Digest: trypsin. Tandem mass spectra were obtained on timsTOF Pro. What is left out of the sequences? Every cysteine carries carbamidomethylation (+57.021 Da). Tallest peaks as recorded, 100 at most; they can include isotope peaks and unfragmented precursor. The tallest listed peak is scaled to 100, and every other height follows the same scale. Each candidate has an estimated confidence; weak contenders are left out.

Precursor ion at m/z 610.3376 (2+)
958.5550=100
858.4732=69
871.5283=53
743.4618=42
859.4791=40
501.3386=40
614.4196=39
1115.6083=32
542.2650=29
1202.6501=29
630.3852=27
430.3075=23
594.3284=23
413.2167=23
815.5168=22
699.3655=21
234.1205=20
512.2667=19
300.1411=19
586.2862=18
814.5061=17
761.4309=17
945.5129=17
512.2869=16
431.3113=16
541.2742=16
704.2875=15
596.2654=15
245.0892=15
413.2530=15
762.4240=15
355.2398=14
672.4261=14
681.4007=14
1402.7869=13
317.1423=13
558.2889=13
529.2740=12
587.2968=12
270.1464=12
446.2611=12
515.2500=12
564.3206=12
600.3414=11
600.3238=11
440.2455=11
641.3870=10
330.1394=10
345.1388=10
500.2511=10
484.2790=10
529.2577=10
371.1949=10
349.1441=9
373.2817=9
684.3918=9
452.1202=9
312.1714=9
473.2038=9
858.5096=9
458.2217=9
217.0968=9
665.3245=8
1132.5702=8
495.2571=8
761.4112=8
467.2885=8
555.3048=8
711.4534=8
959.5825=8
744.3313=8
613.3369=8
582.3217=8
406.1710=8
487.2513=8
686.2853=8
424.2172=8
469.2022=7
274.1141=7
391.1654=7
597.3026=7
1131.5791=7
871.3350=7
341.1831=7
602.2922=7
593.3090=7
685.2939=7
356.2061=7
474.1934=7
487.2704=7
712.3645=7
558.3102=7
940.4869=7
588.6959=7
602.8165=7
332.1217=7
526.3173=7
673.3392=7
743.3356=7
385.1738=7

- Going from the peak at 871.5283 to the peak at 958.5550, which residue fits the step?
  Difference 87.0267, in line with serine (S) (residue mass 87.0320).

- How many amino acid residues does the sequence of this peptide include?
  Number of residues: 12.

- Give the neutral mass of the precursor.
  1218.661 Da. Working: subtract the proton mass 1.00728 from the m/z, then multiply by 2.

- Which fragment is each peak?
  a2 at 234.12, b2-NH3 at 245.09, b3-NH3 at 332.12, int. SGAE at 345.14, b3 at 349.14, int. GAEI at 371.19, y3 at 373.28, b4 at 406.17, y4 at 430.31, y5 at 501.34, y6 at 614.42, y7 at 743.46, y8 at 814.51, y9 at 871.53, y10 at 958.56

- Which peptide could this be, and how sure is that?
  NFSGAEIAGLIK
Estimated probability: 0.99